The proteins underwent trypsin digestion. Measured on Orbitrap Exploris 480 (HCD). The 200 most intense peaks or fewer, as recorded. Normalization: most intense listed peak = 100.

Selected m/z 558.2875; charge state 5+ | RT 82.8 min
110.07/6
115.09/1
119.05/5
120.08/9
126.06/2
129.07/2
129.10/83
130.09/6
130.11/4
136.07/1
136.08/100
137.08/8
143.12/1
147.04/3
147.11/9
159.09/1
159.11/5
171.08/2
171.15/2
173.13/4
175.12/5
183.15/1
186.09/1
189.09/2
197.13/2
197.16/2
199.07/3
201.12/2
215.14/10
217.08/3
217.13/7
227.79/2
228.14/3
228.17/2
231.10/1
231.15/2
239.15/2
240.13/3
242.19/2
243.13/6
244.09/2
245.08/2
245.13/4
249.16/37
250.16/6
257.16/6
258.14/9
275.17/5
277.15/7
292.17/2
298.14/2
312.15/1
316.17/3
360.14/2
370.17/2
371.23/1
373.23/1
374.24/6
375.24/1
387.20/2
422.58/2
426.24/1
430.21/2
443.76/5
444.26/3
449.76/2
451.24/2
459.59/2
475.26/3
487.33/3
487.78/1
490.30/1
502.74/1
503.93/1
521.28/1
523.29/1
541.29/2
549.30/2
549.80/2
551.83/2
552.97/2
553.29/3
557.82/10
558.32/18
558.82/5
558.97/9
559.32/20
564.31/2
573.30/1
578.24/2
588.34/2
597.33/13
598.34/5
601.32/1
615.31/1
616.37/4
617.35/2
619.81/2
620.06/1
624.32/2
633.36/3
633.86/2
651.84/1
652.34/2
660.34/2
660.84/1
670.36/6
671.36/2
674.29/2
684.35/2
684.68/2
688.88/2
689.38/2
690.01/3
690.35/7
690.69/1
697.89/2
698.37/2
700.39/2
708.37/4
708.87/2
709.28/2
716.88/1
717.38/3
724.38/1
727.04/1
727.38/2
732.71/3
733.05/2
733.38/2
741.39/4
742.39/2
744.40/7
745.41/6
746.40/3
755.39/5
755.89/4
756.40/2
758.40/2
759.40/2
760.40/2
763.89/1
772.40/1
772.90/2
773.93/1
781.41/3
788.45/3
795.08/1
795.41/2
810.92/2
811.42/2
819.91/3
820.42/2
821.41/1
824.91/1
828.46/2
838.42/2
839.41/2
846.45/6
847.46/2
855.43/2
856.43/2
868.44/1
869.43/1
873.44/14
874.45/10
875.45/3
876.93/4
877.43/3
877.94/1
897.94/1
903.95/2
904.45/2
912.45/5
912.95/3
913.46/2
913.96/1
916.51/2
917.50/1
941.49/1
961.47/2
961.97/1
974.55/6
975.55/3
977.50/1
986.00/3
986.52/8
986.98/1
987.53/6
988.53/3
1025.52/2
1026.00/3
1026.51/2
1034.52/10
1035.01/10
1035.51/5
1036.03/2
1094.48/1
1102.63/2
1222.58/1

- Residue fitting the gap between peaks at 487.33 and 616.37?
  gap=129.04; residue=glutamate (E); residue mass=129.04

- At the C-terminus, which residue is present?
  Lysine, symbol K.

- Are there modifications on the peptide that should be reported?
  No modification to report.

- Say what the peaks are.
  * 147.11 = y1+
* 275.17 = y2+
* 374.24 = y3+
* 487.33 = y4+
* 616.37 = y5+
* 846.45 = y7+
* 974.55 = y8+
* 487.78 = y8++
* 551.83 = y9++
* 633.36 = y10++
* 422.58 = y10+++
* 697.89 = y11++
* 755.39 = y12++
* 503.93 = y12+++
* 819.91 = y13++
* 876.93 = y14++
* 912.45 = y15++
* 986.00 = y16++
* 1034.52 = y17++
* 690.01 = y17+++
* 732.71 = y18+++
* 277.15 = b2+
* 838.42 = b21+++
* 129.10 = y1-H2O+
* 130.09 = y1-NH3+
* 257.16 = y2-H2O+
* 258.14 = y2-NH3+
* 828.46 = y7-H2O+
* 688.88 = y11-H2O++
* 746.40 = y12-H2O++
* 810.92 = y13-H2O++
* 903.95 = y15-NH3++
* 1025.52 = y17-H2O++
* 1026.00 = y17-NH3++
* 249.16 = a2+
* 186.09 = int(AN)
* 189.09 = int(ES-CO)
* 199.07 = int(ES-H2O)
* 215.14 = int(LE-CO)
* 217.08 = int(ES)
* 217.13 = int(PF-CO)
* 228.14 = int(VQ)
* 228.17 = int(VK)
* 231.10 = int(TE)
* 243.13 = int(LE)
* 244.09 = int(NE)
* 245.08 = int(ED)
* 245.13 = int(PF)
* 292.17 = int(YK)
* 316.17 = int(PFA)
* 360.14 = int(TEE)
* 373.23 = int(KPF)
* 444.26 = int(KPFA)
* 549.30 = int(EYKK)
* 120.08 = imm F
* 136.08 = imm Y
* 130.11 = y1-H2O+ M+1
* 137.08 = imm Y M+1
* 250.16 = a2+ M+1
* 375.24 = y3+ M+1
* 633.86 = y10++ M+1
* 689.38 = y11-H2O++ M+1
* 690.35 = y17+++ M+1
* 690.69 = y17+++ M+2
* 733.05 = y18+++ M+1
* 733.38 = y18+++ M+2
* 755.89 = y12++ M+1
* 756.40 = y12++ M+2
* 811.42 = y13-H2O++ M+1
* 847.46 = y7+ M+1
* 904.45 = y15-NH3++ M+1
* 912.95 = y15++ M+1
* 975.55 = y8+ M+1
* 1035.01 = y17++ M+1
* 1035.51 = y17++ M+2

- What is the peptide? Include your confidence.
  YLESVKPFANEDEYKKTEEIVQK
Estimated confidence: confident, 99%
Another precursor seems to contribute: KIEFPLPDR, charge 2, m/z 557.82; its peaks: y1+ 175.12, b2+ 242.19, y3+ 387.20, y5+ 597.33, y6+ 744.40, y7+ 873.44